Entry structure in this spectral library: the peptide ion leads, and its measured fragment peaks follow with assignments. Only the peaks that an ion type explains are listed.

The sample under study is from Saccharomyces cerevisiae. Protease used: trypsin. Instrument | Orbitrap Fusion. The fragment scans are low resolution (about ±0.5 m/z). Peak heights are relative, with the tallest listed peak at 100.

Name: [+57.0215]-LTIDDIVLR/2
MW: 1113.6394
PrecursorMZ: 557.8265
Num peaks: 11
244.2 10 a2
254.1 18 b2-H2O
272.1 30 b2
288.3 13 y2
367.2 21 b3-H2O
728.4 9 b6
730.5 31 y6
731.5 15 y6 M+1
843.5 100 y7
844.6 16 y7 M+1
944.7 14 y8
Confidence: strong